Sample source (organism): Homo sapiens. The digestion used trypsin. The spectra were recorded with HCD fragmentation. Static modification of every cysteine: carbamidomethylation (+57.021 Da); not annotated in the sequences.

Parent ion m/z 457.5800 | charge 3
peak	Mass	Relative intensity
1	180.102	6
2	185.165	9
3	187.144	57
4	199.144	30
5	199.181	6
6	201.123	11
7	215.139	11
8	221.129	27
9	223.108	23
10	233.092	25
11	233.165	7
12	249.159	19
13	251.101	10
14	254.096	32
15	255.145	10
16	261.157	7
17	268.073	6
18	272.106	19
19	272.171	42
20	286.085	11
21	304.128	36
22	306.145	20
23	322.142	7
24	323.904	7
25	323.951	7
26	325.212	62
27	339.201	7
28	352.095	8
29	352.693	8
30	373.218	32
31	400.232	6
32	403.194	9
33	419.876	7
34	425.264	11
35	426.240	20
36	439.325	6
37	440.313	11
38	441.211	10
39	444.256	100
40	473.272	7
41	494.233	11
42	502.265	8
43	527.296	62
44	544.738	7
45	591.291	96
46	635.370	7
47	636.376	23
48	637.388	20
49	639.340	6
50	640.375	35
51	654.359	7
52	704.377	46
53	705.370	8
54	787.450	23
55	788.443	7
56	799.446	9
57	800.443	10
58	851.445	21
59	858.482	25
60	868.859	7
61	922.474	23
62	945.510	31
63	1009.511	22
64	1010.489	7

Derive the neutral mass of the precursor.
(m/z − 1.00728) × 3 = 1369.718 Da.

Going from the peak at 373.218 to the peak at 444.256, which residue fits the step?
The residue mass of alanine (A) is 71.037, which matches the gap of 71.038.

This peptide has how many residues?
Number of residues: 12.

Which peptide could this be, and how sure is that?
VVYSAFLM(ox)ATPR
Probability: 99%

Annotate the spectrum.
y4: 444.256
y5: 591.291
y5-CH4SO: 527.296
y6: 704.377
y2: 272.171
internal-YSA-H2O: 304.128
y6-CH4SO: 640.375
y3: 373.218
y9-CH4SO: 945.510
b2: 199.144
y8-CH4SO: 858.482
y8: 922.474
y7-CH4SO: 787.450
y9: 1009.511
y7: 851.445
internal-SAF: 306.145
y2-NH3: 255.145
y6++: 352.693
b5-H2O: 502.265
internal-YSA: 322.142

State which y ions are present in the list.
y2, y3, y4, y5, y6, y7, y8 and y9.

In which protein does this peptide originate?
116 kDa U5 small nuclear ribonucleoprotein component (EFTUD2, Q15029), residues 815 to 826.

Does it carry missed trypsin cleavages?
No missed sites.

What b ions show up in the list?
b2.